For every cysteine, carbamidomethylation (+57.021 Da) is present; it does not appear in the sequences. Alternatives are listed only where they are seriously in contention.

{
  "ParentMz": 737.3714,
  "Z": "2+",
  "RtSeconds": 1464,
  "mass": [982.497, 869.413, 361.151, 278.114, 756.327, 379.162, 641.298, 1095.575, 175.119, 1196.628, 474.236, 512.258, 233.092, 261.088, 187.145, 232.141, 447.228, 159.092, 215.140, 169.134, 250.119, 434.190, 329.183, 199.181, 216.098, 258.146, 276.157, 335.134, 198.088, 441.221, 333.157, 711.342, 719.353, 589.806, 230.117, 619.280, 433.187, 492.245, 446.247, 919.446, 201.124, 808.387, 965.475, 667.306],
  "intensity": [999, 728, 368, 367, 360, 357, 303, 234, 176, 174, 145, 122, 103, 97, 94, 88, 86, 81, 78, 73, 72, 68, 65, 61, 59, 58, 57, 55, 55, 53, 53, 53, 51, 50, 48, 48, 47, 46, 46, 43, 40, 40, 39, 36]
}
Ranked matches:
  YNTIILDEAHER | 99%
Chemical formula: C64H100N18O22
Monoisotopic mass: 1472.7260 Da
Error: +1.6 ppm
Measured neutral mass: 1472.728 Da
Stretches of unproven order: Y1-N2, H10-E11
Ions assigned: 175.12: y1, 441.22: y3, 512.26: y4, 641.30: y5, 756.33: y6, 869.41: y7, 982.50: y8, 1095.58: y9, 1196.63: y10, 278.11: b2, 379.16: b3, 492.25: b4, 965.48: y8-NH3, 589.81: y10-H2O++, 261.09: b2-NH3, 361.15: b3-H2O, 474.24: b4-H2O, 250.12: a2, 187.15: TI-CO internal, 198.09: NT-H2O internal, 215.14: TI internal, 216.10: NT internal, 329.18: NTI internal

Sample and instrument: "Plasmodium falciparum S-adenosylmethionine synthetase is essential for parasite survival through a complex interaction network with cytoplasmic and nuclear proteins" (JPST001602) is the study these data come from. Experimental condition: organism: Plasmodium falciparum; strain: NF54; extract: streptavidin pull-down of biotinylated proteins; method: nanoLC-MS/MS Orbitrap Exploris 480 DDA positive mode. Digestion of the proteins employed trypsin. Ion dissociation was performed by HCD.